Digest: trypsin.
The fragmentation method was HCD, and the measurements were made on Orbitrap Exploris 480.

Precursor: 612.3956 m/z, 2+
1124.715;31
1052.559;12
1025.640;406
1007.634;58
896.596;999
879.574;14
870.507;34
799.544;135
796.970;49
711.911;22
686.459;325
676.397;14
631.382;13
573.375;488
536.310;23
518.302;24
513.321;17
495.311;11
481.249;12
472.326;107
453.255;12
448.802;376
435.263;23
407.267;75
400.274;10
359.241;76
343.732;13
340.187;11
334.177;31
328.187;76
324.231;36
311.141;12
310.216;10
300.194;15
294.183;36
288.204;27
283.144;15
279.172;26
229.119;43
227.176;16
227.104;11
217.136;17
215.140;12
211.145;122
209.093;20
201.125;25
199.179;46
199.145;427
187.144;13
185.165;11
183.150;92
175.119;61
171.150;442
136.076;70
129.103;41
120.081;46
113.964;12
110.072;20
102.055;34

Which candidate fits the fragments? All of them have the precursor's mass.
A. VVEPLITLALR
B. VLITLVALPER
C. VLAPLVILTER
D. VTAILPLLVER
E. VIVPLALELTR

A, VVEPLITLALR.

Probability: 99%
Peak labels:
175.12: y(1)
288.20: y(2)
359.24: y(3)
472.33: y(4)
573.38: y(5)
686.46: y(6)
343.73: y(6)^2+
799.54: y(7)
400.27: y(7)^2+
896.60: y(8)
448.80: y(8)^2+
1025.64: y(9)
513.32: y(9)^2+
1124.72: y(10)
199.15: b(2)
328.19: b(3)
879.57: y(8)-NH3
1007.63: y(9)-H2O
171.15: a(2)
300.19: a(3)
183.15: int PL-CO
187.14: int IT-CO
199.18: int LI-CO
201.13: int VE-CO
209.09: int EP-H2O
211.15: int PL
215.14: int IT
227.10: int EP
227.18: int LI
229.12: int VE
324.23: int PLI
340.19: int EPL
102.06: immonium E